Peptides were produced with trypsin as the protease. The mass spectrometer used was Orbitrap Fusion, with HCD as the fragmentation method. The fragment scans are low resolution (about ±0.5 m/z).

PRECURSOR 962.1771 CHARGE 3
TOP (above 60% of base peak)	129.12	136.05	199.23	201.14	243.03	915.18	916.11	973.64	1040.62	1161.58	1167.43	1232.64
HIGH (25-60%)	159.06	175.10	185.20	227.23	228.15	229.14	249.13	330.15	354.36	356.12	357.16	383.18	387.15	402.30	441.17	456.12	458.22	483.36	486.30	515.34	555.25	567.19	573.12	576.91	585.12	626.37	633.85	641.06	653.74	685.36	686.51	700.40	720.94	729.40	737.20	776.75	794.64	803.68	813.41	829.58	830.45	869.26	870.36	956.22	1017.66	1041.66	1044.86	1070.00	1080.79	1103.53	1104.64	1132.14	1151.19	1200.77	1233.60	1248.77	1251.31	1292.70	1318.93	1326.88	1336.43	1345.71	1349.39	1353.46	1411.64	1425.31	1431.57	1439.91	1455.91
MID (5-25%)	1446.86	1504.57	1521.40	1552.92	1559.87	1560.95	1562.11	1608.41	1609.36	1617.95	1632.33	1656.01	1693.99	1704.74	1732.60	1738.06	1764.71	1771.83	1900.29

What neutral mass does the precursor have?
Neutral mass = 3 × (m/z − 1.00728) = 2883.509 Da.

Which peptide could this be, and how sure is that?
* ARIDEDLKNQAADVLAGMGLTISDLVR [confident]

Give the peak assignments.
ion	m/z
y1	175.10
y3	387.15
y7^2	402.30
y9	973.64
y10	1104.64
y11	1161.58
y12	1232.64
y13	1345.71
y15	1559.87
y21^3	729.40
b4	456.12
b6	700.40
b7	813.41
b13^2	720.94
b5-H2O	567.19
y12 iso1	1233.60
y15 iso1	1560.95

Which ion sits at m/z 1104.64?
m/z 1104.64 is labelled y10, which refers to the last 10 residues (MGLTISDLVR), charge 1+.

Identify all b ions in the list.
b4, b6, b7 and b13.

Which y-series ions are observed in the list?
y1, y3, y7, y9, y10, y11, y12, y13, y15 and y21.

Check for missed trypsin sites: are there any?
It contains 2, located after R2 and K8.